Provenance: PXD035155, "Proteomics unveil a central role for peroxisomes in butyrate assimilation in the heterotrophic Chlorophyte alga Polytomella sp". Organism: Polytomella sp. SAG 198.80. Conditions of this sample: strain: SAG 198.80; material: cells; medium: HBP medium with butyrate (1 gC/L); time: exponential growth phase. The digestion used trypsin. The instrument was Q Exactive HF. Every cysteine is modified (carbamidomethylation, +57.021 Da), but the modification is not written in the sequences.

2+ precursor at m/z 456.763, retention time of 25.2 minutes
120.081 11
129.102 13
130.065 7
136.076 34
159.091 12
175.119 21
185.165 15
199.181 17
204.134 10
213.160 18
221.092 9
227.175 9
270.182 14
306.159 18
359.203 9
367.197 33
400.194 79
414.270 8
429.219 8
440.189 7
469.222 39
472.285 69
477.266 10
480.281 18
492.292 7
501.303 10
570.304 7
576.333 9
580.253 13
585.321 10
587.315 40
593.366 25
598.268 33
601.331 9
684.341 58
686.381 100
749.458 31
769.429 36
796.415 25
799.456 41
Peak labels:
136.076 → Y immonium
367.197 → y3
749.458 → y7
593.366 → y5
480.281 → y4
129.102 → y1-H2O
204.134 → y2
221.092 → b2
576.333 → y5-NH3
Plausible peptides:
1) YGVLLYGK (99%)
Modified residues: none
Calculated monoisotopic mass: 911.5117 Da
Backbone bonds with an ion: 6 of 7
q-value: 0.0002
Neutral mass: 911.511 Da